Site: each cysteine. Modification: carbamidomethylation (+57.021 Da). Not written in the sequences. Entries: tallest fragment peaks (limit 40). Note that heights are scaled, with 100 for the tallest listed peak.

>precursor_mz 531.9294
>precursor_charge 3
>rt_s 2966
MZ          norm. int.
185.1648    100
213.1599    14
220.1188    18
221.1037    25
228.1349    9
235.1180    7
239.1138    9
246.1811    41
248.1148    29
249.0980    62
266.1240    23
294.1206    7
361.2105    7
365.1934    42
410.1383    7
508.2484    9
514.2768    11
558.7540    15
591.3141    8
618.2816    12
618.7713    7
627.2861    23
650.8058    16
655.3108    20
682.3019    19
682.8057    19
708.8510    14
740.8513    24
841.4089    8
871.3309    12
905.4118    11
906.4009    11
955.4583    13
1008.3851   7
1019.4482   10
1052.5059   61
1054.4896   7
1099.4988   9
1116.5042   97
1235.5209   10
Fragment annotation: y2 = 246.1811, y3 = 361.2105, y4 = 508.2484, y5 = 655.3108, y7 = 905.4118, y8 = 1019.4482, y9 = 1116.5042, y9^2+ = 558.7540, y10^2+ = 627.2861, y12^2+ = 740.8513, b2 = 213.1599, y5-CH4SO = 591.3141, y7-CH4SO = 841.4089, y8-CH4SO = 955.4583, y9-CH4SO = 1052.5059, y10-H2O^2+ = 618.2816, y10-NH3^2+ = 618.7713, y11-H2O^2+ = 682.3019, y11-NH3^2+ = 682.8057, y12-CH4SO^2+ = 708.8510, a2 = 185.1648, internal-VQ = 228.1349, internal-HP = 235.1180, internal-QH = 266.1240, internal-VQH = 365.1934, internal-FM[Oxidation]D = 410.1383
Likeliest peptide: IVQHPNSYFM[Oxidation]DVK
Probability correct: 0.75
Competing matches: LVQHPNSYFM[Oxidation]DVK 0.25
Neutral mass: 1592.766 Da

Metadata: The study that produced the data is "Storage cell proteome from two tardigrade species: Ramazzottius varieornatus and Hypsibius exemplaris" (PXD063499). Species listed for the study: Ramazzottius varieornatus and Hypsibius exemplaris. The sample: material: storage cells; treatment: starved 48 h. The digest was prepared with trypsin. The instrument was Orbitrap Exploris 480, and the fragmentation method was HCD.